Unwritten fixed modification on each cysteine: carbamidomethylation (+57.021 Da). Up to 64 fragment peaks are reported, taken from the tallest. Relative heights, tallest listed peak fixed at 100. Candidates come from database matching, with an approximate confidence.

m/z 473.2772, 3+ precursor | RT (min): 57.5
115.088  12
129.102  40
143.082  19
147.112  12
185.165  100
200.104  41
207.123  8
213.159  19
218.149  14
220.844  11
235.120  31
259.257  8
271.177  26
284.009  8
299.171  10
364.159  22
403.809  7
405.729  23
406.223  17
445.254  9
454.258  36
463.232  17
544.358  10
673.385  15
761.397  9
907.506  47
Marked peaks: 147.112 (y1); 218.149 (y2); 673.385 (y6); 405.729 (y7++); 907.506 (y8); 454.258 (y8++); 213.159 (b2); 129.102 (y1-H2O); 445.254 (y8-H2O++); 185.165 (a2); 115.088 (AA-CO internal); 143.082 (AA internal); 200.104 (AAG internal); 207.123 (PH-CO internal); 235.120 (PH internal); 299.171 (LNA internal); 364.159 (PHE internal); 463.232 (VPHE internal)
Proposed peptides:
#1 LVAAGVPHEVLNAK	highly likely, 90%
Modified residues: none; Elemental formula: C64H108N18O18; Calculated monoisotopic mass: 1416.8089 Da; Mass error: +0.6 ppm; Share of listed intensity explained: 83%; Bond coverage: 6 of 13; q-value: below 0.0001; From protein: Protein translocase subunit SecA (secA, Q04J70); Measured neutral mass: 1416.810 Da

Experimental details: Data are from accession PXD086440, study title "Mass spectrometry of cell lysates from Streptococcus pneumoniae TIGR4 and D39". Species listed for the study: Streptococcus pneumoniae TIGR4 and Streptococcus pneumoniae D39. The peptides come from proteins digested with trypsin. Run on Q Exactive HF.